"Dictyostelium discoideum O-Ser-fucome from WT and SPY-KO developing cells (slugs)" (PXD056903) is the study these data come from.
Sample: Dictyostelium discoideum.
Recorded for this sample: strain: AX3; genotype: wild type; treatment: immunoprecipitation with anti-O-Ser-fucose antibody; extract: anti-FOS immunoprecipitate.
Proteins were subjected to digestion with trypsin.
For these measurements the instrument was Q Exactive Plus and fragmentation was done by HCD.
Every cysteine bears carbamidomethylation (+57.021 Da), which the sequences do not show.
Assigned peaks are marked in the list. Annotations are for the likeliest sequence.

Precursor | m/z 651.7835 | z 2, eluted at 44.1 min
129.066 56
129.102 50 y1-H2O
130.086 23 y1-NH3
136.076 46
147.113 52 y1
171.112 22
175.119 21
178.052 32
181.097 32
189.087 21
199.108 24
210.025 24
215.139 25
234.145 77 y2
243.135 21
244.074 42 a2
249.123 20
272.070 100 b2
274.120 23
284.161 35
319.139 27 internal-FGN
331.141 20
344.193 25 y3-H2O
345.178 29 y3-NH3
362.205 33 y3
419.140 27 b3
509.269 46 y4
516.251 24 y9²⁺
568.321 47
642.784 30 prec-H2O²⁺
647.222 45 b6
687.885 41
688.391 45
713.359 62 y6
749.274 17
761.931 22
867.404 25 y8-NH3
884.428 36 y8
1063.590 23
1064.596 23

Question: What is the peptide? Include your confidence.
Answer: (pyro)-QCFGNGFFQSK
Confidence: high, 99%

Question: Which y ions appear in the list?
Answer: y1, y2, y3, y4, y6, y8 and y9.

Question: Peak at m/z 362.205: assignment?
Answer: What appears at m/z 362.205 is y3, namely the last 3 residues (QSK), charge 1+.